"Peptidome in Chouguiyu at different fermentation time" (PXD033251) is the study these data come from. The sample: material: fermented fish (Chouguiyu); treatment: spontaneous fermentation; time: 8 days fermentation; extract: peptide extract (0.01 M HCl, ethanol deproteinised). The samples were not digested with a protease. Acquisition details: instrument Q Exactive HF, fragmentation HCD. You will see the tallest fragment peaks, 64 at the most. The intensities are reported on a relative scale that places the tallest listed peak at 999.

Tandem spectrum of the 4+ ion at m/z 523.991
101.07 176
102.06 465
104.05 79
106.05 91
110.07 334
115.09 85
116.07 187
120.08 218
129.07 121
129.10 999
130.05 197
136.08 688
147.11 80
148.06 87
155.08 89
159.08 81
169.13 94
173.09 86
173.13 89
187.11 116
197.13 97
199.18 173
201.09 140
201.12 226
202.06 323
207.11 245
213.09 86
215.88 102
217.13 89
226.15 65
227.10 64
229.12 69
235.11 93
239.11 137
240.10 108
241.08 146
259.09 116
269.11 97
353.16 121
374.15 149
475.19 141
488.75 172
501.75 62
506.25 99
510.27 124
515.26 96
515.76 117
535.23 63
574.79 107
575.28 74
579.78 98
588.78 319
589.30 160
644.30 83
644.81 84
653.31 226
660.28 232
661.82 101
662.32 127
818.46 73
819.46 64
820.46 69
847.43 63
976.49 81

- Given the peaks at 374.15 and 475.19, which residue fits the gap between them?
  Taking the difference yields 101.04, in agreement with threonine (T), residue mass 101.05.

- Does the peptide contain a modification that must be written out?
  No modifications to list.

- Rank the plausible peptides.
  AYKRQAEEAEEQANTHMS (0.99)

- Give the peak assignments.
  [(136.08, "immonium Y"), (102.06, "immonium E"), (110.07, "immonium H"), (588.78, "b10++"), (207.11, "a2"), (660.28, "y6"), (653.31, "b11++"), (101.07, "immonium Q"), (488.75, "b8++"), (374.15, "y3"), (475.19, "y4"), (353.16, "int. NTH"), (515.76, "b9-NH3++"), (579.78, "b10-H2O++"), (515.26, "b9-H2O++"), (235.11, "b2"), (106.05, "y1"), (644.81, "b11-H2O++ 13C"), (644.30, "b11-H2O++"), (976.49, "b8"), (104.05, "immonium M"), (847.43, "b7")]